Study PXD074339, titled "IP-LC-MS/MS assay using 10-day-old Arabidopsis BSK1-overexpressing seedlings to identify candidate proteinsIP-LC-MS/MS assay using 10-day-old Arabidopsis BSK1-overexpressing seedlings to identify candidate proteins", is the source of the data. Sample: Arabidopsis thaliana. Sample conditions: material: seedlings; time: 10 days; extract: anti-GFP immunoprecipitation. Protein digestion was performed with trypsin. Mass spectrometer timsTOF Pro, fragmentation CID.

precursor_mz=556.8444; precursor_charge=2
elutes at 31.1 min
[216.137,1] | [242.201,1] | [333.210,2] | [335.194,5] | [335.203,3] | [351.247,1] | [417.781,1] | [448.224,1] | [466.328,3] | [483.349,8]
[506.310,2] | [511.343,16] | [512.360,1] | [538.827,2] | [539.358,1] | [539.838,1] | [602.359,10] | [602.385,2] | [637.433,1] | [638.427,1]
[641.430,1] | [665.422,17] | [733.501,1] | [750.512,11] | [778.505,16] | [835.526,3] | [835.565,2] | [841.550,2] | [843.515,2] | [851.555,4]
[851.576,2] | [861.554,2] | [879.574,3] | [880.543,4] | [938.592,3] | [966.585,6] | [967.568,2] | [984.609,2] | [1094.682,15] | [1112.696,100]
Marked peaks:
y2-H2O	216.137
a2	242.201
b7^2	333.210
y3	335.194
a5	483.349
b5	511.343
y6	602.359
b7	665.422
a8	750.512
b8	778.505
y9	843.515
b9-H2O	861.554
y10-H2O	938.592
b10	966.585
precursor	1112.696
Candidate: RLGALPGLTSK (probable, 90%)
Mods: none
Calculated mass: 1111.6713 Da
Matched intensity: 76%
Cleavages seen: 5 of 10
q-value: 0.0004
From protein: Small ribosomal subunit protein uS4c (rps4, P56799)
Position in protein: 14-24
Taxon: Arabidopsis thaliana
Order not shown by the fragments: R1-L2, G3-L5, P6-G7, T9-S10